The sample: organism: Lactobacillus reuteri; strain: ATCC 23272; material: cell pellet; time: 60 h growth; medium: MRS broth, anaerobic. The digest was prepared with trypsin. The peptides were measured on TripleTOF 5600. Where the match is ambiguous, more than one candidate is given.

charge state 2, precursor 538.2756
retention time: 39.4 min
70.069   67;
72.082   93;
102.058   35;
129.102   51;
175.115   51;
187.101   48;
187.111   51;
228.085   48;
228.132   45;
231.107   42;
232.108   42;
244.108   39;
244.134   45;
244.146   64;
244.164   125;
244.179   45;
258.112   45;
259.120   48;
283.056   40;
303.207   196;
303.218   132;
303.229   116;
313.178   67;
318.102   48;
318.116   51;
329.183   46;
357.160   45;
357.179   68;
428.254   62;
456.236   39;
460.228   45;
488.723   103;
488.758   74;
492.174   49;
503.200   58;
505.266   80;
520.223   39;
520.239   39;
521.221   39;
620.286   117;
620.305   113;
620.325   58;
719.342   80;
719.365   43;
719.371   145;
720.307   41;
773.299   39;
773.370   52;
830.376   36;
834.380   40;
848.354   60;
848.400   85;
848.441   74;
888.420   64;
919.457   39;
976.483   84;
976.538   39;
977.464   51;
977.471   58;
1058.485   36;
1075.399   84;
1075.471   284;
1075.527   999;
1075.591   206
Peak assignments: Imm-V = 72.08, Imm-E = 102.06, a2 = 129.10, y1 = 175.12, b3 = 228.13, int. GAE = 258.11, y2 = 303.22, a4 = 329.18, b4 = 357.18, a5 = 428.25, b5 = 456.24, y8(2+) = 460.23, y9(2+) = 488.72, y4 = 505.27, y5 = 620.31, y6 = 719.37, y7-H2O = 830.38, y7 = 848.40, y8 = 919.46, y9 = 976.48, y9 iso1 = 977.47, prec = 1075.53
Candidate sequences:
  VGAEVDSDKR (almost certain)
Modifications: none
Formula: C43H74N14O18
Precursor mass error: +5.7 ppm
Cleavages seen: 8 of 9
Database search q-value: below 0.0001
Source protein: Na+ dependent nucleoside transporter domain protein (Lreu_0101, A5VHP9)
Position in protein: 228-237